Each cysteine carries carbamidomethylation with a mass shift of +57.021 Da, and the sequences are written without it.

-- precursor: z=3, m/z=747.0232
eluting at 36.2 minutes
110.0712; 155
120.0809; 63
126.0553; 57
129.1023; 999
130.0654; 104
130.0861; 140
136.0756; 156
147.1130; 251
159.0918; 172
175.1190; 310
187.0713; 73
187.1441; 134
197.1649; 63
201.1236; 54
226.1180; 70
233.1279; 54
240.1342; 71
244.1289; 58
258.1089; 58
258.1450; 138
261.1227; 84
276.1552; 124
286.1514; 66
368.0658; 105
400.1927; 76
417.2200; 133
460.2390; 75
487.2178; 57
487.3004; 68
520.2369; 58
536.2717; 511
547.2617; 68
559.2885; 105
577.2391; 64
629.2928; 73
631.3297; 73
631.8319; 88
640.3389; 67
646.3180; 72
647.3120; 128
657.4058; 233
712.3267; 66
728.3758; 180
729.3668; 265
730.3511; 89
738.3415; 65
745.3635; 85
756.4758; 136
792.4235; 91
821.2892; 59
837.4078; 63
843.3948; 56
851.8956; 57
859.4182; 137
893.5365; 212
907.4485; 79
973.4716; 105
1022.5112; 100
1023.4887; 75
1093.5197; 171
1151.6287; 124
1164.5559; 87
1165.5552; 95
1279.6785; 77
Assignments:
ion	m/z
y1 +K	147.11
y2 +E	276.16
y4 +PY	536.27
y6 +KQ	792.42
y7 +D	907.45
y9 +AD	1093.52
y9^2	547.26
y10 +A	1164.56
b5	559.29
b6 +W	745.36
b7 +N	859.42
b15^2	851.90
y1-H2O	129.10
y1-NH3	130.09
y2-H2O	258.15
y5-H2O	646.32
y5-NH3	647.31
y13-H2O^2	738.34
b15-NH3^2	843.39
internal TAA-H2O	226.12
internal TAA	244.13
internal AAD	258.11
internal DDKQ	487.22
imm. Y	136.08
imm. W	159.09
y10 M+1	1165.56
Call: KLGEMWNNTAADDKQPYEK as its M+1 isotope (fairly high, 90%)
PTMs: none | Explained intensity: 50% | Precursor neutral mass: 2238.048 Da (M+1 peak) | Residues the ladder does not order: K1-M5, N8-T9, A11-D12, K14-Q15, P16-Y17

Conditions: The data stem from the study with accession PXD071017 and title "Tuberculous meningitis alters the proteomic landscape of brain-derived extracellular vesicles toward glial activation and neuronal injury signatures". The sample is from Oryctolagus cuniculus. Sample conditions: material: brain-derived extracellular vesicles. Digestion: trypsin. Data were collected on Orbitrap Exploris 240.